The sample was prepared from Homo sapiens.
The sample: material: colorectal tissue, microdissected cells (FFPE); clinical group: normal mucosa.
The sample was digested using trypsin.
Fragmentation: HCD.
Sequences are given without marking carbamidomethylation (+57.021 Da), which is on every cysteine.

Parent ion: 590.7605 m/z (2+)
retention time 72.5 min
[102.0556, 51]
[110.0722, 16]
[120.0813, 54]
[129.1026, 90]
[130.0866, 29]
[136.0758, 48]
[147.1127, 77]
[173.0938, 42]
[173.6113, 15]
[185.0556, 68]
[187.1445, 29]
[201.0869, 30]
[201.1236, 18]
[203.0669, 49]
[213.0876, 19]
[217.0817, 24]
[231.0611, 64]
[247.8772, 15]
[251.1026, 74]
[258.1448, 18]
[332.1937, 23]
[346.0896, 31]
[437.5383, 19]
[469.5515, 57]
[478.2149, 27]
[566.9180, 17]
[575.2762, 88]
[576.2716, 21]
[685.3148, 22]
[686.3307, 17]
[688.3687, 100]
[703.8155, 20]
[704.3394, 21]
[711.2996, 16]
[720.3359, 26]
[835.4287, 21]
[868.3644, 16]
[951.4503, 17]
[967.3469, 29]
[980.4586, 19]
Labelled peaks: y1 at 147.1127; y3 at 332.1937; y5 at 575.2762; y6 at 688.3687; y7 at 835.4287; b2 at 231.0611; b3 at 346.0896; y1-H2O at 129.1026; y1-NH3 at 130.0866; y2-NH3 at 258.1448; a2 at 203.0669; imm(E) at 102.0556; imm(F) at 120.0813
Match: DN[+0.9840]DFLNEGQK
How sure: uncertain, 50%
Alternative assignments: DN[+0.9840]DFINEGQK (uncertain, 50%)
Neutral mass: 1179.506 Da